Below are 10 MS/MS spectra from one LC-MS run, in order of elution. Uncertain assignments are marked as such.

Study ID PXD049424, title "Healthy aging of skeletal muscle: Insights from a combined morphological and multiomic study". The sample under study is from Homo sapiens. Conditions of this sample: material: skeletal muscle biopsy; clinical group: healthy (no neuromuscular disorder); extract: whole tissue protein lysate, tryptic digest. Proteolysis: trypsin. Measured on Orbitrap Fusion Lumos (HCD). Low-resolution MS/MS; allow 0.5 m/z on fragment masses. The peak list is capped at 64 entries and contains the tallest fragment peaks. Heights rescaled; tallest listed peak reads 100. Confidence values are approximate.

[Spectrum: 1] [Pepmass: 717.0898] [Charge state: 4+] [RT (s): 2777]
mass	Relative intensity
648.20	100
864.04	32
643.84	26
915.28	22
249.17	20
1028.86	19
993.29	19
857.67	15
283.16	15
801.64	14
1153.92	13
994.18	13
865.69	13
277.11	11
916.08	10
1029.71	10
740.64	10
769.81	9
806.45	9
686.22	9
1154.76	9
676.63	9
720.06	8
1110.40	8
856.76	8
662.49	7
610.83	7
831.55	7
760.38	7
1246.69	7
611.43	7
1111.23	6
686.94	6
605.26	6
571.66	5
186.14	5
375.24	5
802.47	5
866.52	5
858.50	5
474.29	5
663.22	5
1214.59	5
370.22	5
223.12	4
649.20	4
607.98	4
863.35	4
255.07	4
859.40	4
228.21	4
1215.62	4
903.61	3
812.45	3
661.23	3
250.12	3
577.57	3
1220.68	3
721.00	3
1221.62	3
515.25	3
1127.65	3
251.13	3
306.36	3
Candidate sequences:
  FEPGQSYAGVVQ[Deamidated]YSHSQMQEHVSLR (prob. 0.55)
  FEPGQSYAGVVQYSHSQMQEHVSLR via the M+1 peak (prob. 0.20)
  FEPGQSYAGVVQYSHSQMQ[Deamidated]EHVSLR (prob. 0.10)
  FEPGQSYAGVVQYSHSQ[Deamidated]MQEHVSLR (prob. 0.05)
Peaks accounted for (best match):
m/z 375.24: y3 +SLR
m/z 474.29: y4 +V
m/z 611.43: y5 +H
m/z 306.36: y5++
m/z 1127.65: y9
m/z 1214.59: y10 +S
m/z 607.98: y10++
m/z 676.63: y11++ +H
m/z 720.06: y12++ +S
m/z 801.64: y13++ +Y
m/z 865.69: y14++ +Q[Deamidated]
m/z 915.28: y15++ +V
m/z 643.84: y16+++ +V
m/z 993.29: y17++ +G
m/z 1028.86: y18++ +A
m/z 1153.92: y20++ +SY
m/z 769.81: y20+++
m/z 864.04: y23+++ +PGQ
m/z 277.11: b2 +FE
m/z 863.35: b8-NH3
m/z 249.17: a2
m/z 740.64: y6 or y19+++
m/z 1215.62: y10 13C

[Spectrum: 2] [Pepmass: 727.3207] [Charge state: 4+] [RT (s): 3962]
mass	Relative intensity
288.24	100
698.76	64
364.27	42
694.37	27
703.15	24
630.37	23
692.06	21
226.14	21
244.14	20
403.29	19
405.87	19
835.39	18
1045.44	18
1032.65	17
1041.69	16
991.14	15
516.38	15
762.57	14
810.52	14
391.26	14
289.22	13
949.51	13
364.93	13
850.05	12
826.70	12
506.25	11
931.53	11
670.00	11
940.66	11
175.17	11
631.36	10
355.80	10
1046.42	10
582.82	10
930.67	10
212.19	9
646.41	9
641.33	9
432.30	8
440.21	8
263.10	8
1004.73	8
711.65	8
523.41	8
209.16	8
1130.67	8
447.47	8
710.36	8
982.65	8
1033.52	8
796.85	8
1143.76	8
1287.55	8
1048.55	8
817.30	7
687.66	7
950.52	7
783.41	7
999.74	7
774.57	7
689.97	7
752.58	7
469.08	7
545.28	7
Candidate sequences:
  DKFDSCSFDLEVHESTGTT[+79.9663]PNIDIR (prob. 0.75)
  DKFDSCSFDLEVHESTGT[+79.9663]TPNIDIR (prob. 0.05)
Peaks accounted for (best match):
m/z 175.17: y1 +R
m/z 288.24: y2 +I
m/z 403.29: y3 +D
m/z 516.38: y4 +I
m/z 630.37: y5 +N
m/z 364.27: y6++ +P
m/z 931.53: y16++
m/z 244.14: b2 +DK
m/z 391.26: b3 +F
m/z 506.25: b4 +D
m/z 783.41: b7 +SCS
m/z 1045.44: b9 +FD
m/z 523.41: b9++
m/z 1287.55: b11 +LE
m/z 762.57: b13++ +VH
m/z 949.51: b17++
m/z 835.39: b22+++
m/z 710.36: y6-NH3
m/z 405.87: y7-H3PO4++
m/z 1048.55: y9-H2O
m/z 226.14: b2-H2O
m/z 991.14: b18-H2O++
m/z 1041.69: b19-H3PO4++
m/z 810.52: y7-H3PO4 or y14++
m/z 703.15: precursor-H3PO4++++
m/z 631.36: y5 13C
m/z 1046.42: b9 13C

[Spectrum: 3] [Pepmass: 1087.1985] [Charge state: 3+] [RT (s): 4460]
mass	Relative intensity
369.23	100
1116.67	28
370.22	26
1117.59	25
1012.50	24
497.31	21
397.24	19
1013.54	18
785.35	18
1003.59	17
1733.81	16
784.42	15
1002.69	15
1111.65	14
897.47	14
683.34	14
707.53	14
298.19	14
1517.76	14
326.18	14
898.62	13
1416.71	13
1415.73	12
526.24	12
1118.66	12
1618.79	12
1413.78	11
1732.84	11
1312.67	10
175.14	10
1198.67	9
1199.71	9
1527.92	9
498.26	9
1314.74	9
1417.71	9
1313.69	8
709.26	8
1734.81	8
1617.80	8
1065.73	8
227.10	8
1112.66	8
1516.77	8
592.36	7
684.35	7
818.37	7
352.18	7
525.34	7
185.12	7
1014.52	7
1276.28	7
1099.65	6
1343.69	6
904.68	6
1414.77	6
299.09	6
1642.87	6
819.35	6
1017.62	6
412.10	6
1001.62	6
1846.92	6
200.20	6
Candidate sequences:
  DPIAKPSPPVN[+0.9840]PEAIDTTCNSVDLTWQPPR (prob. 0.75)
Peaks accounted for:
m/z 175.14: y1 +R
m/z 369.23: y3 +PP
m/z 497.31: y4 +Q
m/z 683.34: y5 +W
m/z 784.42: y6 +T
m/z 897.47: y7 +L
m/z 1012.50: y8 +D
m/z 1111.65: y9 +V
m/z 1198.67: y10 +S
m/z 1312.67: y11 +N
m/z 1415.73: y12 +C
m/z 1516.77: y13 +T
m/z 1617.80: y14 +T
m/z 1732.84: y15 +D
m/z 1276.28: y23++
m/z 326.18: b3 +DPI
m/z 397.24: b4 +A
m/z 525.34: b5 +K
m/z 709.26: b7 +PS
m/z 1002.69: b10 +PPV
m/z 1343.69: b13 +N[+0.9840]PE
m/z 1414.77: b14 +A
m/z 1527.92: b15 +I
m/z 1642.87: b16 +D
m/z 352.18: y3-NH3
m/z 1099.65: b11-H2O
m/z 298.19: a3
m/z 370.22: y3 13C
m/z 498.26: y4 13C
m/z 684.35: y5 13C
m/z 1013.54: y8 13C
m/z 1112.66: y9 13C
m/z 1313.69: y11 13C
m/z 1416.71: y12 13C

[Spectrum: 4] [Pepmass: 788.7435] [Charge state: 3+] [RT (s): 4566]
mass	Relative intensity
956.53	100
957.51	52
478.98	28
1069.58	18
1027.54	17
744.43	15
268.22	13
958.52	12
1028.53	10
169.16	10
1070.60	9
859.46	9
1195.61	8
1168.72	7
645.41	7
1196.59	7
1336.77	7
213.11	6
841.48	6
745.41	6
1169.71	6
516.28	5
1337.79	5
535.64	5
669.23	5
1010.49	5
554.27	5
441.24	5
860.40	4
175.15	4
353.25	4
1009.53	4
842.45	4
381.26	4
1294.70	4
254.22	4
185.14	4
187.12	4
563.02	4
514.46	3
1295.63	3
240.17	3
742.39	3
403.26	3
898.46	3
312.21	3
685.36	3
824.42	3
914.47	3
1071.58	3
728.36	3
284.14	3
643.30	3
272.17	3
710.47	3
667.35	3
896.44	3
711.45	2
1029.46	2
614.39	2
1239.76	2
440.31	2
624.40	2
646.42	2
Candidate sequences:
  ISAINDAGVGEPAVIPDVEIVER via the M+1 peak (prob. 0.70)
Peaks accounted for:
m/z 175.15: y1 +R
m/z 403.26: y3 +VE
m/z 516.28: y4 +I
m/z 645.41: y5 +E
m/z 744.43: y6 +V
m/z 859.46: y7 +D
m/z 956.53: y8 +P
m/z 478.98: y8++
m/z 1069.58: y9 +I
m/z 1168.72: y10 +V
m/z 1239.76: y11 +A
m/z 1336.77: y12 +P
m/z 272.17: b3 +ISA
m/z 614.39: b6 +IND
m/z 685.36: b7 +A
m/z 742.39: b8 +G
m/z 898.46: b10 +VG
m/z 1027.54: b11 +E
m/z 514.46: b11++
m/z 1195.61: b13 +PA
m/z 1294.70: b14 +V
m/z 254.22: b3-H2O
m/z 667.35: b7-H2O
m/z 824.42: b9-NH3
m/z 1009.53: b11-H2O
m/z 1010.49: b11-NH3
m/z 646.42: y5 13C
m/z 745.41: y6 13C
m/z 860.40: y7 13C
m/z 957.51: y8 13C
m/z 1028.53: b11 13C
m/z 1070.60: y9 13C
m/z 1169.71: y10 13C
m/z 1196.59: b13 13C
m/z 1295.63: b14 13C
m/z 1337.79: y12 13C

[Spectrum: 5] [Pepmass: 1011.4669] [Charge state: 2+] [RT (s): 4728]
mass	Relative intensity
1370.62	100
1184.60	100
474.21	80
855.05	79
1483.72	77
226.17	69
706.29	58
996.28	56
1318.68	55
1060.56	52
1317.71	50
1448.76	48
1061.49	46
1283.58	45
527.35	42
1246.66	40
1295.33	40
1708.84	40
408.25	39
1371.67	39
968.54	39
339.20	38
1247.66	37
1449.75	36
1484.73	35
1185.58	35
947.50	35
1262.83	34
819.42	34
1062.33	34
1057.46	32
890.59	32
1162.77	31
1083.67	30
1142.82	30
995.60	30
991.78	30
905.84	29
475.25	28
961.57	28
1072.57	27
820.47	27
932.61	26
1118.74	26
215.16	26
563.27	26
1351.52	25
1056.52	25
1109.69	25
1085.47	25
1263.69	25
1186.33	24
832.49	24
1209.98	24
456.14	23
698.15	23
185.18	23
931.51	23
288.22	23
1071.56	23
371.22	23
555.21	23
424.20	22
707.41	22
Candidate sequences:
  IGGSEEMAWLQICEPTEK via the M+1 peak (prob. 0.85)
Peaks accounted for:
m/z 474.21: y4
m/z 706.29: y6 +CE
m/z 819.42: y7 +I
m/z 947.50: y8 +Q
m/z 1060.56: y9 +L
m/z 1246.66: y10 +W
m/z 1317.71: y11 +A
m/z 1448.76: y12 +M
m/z 961.57: b9
m/z 555.21: b6-H2O
m/z 1056.52: b10-H2O
m/z 1184.60: b11-H2O
m/z 475.25: y4 13C
m/z 707.41: y6 13C
m/z 1185.58: b11-H2O 13C
m/z 1247.66: y10 13C
m/z 1449.75: y12 13C

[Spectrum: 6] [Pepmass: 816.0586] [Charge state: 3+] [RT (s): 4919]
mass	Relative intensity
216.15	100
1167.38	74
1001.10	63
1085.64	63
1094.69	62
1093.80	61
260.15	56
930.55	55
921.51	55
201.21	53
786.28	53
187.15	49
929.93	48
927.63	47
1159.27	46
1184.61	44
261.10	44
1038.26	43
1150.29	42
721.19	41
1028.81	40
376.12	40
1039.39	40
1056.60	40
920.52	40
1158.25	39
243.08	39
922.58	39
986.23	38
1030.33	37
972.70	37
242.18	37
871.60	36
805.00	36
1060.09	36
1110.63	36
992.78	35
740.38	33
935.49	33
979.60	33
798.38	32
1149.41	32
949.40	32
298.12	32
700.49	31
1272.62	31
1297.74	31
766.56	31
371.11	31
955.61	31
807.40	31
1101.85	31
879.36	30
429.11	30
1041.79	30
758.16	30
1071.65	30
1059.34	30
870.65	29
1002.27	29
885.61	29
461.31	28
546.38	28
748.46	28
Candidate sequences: no peptide assigned

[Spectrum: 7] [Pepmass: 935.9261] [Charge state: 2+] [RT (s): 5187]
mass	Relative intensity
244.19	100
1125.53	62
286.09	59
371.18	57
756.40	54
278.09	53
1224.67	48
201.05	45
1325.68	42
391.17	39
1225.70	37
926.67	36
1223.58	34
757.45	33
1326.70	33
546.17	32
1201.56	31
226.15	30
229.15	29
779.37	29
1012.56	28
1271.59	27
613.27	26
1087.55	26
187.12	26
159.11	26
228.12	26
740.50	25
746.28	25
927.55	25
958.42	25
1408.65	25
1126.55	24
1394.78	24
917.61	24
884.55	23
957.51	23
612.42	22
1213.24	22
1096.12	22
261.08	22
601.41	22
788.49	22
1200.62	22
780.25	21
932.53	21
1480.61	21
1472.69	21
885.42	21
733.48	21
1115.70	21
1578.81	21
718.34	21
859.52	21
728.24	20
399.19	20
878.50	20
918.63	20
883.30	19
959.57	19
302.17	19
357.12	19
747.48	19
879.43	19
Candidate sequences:
  PMGIM[+15.9949]SILEEECMFPK (prob. 0.90)
Peaks accounted for:
m/z 244.19: y2 +PK
m/z 391.17: y3 +F
m/z 883.30: y7
m/z 1012.56: y8 +E
m/z 1125.53: y9 +L
m/z 1325.68: y11 +SI
m/z 1472.69: y12 +M[+15.9949]
m/z 229.15: b2 +PM
m/z 286.09: b3 +G
m/z 399.19: b4 +I
m/z 546.17: b5 +M[+15.9949]
m/z 746.28: b7 +SI
m/z 859.52: b8 +L
m/z 1480.61: b13
m/z 226.15: y2-H2O
m/z 201.05: a2
m/z 718.34: a7
m/z 926.67: precursor-H2O++
m/z 1126.55: y9 13C
m/z 1326.70: y11 13C

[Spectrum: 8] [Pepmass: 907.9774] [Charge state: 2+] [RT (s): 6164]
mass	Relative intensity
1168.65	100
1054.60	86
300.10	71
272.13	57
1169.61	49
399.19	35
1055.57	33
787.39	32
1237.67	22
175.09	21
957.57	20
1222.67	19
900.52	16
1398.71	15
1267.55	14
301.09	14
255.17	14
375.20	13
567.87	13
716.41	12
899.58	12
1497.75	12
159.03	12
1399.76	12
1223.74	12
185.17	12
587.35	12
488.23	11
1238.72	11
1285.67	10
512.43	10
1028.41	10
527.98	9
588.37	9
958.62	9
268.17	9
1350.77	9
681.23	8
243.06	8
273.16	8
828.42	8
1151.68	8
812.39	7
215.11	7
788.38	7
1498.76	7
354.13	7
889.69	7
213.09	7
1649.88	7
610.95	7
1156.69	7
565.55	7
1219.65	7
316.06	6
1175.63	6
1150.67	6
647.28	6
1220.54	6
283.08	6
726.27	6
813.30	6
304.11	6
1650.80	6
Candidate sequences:
  WLVLC[+31.9898]NPGLAEVIAER (prob. 0.40)
Peaks accounted for:
m/z 175.09: y1 +R
m/z 304.11: y2 +E
m/z 375.20: y3 +A
m/z 488.23: y4 +I
m/z 587.35: y5 +V
m/z 716.41: y6 +E
m/z 787.39: y7 +A
m/z 900.52: y8 +L
m/z 957.57: y9 +G
m/z 1054.60: y10 +P
m/z 527.98: y10++
m/z 1168.65: y11 +N
m/z 300.10: b2 +WL
m/z 399.19: b3 +V
m/z 512.43: b4 +L
m/z 647.28: b5 +C[+31.9898]
m/z 1028.41: b9
m/z 1150.67: y11-H2O
m/z 1151.68: y11-NH3
m/z 1285.67: y12-H2O
m/z 1398.71: y13-H2O
m/z 1497.75: y14-H2O
m/z 272.13: a2
m/z 788.38: y7 13C
m/z 958.62: y9 13C
m/z 1055.57: y10 13C
m/z 1169.61: y11 13C
m/z 1399.76: y13-H2O 13C

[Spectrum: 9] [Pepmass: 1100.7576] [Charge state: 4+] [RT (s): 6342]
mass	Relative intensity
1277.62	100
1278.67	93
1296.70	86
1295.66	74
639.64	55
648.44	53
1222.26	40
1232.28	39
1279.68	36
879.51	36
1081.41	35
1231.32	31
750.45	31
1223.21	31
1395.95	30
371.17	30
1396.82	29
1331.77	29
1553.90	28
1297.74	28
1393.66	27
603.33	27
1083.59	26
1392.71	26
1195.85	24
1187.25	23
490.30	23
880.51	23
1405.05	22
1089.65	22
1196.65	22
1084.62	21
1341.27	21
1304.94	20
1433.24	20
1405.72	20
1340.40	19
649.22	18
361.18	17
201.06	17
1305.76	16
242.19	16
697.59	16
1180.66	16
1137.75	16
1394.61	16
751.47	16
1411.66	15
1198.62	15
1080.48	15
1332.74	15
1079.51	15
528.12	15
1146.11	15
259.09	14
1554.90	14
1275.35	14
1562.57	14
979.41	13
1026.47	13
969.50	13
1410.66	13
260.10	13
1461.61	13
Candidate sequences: unknown

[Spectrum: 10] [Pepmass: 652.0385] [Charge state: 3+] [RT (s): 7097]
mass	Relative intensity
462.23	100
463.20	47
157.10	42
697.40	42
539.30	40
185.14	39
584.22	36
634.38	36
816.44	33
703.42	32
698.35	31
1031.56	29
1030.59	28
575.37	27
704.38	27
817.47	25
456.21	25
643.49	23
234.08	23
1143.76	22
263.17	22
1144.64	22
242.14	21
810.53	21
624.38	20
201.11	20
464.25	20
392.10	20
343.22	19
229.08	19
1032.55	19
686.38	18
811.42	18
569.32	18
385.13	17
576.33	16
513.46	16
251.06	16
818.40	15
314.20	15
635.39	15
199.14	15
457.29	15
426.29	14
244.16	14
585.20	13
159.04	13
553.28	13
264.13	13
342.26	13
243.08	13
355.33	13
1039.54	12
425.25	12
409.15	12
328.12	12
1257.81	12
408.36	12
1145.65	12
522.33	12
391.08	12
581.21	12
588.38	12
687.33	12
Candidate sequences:
  ALEAAQIIIDVLQLPMSK via the M+1 peak (prob. 0.35)
  ALEAAQIIIDVLQ[Deamidated]LPMSK (prob. 0.35)
  ALEAAQ[Deamidated]IIIDVLQLPMSK (prob. 0.10)
Peaks accounted for (best match):
m/z 234.08: y2 +SK
m/z 462.23: y4 +PM
m/z 575.37: y5 +L
m/z 703.42: y6 +Q
m/z 816.44: y7 +L
m/z 1030.59: y9 +DV
m/z 1143.76: y10 +I
m/z 185.14: b2 +AL
m/z 314.20: b3 +E
m/z 385.13: b4 +A
m/z 456.21: b5 +A
m/z 584.22: b6 +Q
m/z 697.40: b7 +I
m/z 810.53: b8 +I
m/z 569.32: b11++ +IDV
m/z 686.38: y6-NH3
m/z 157.10: a2
m/z 585.20: b6 13C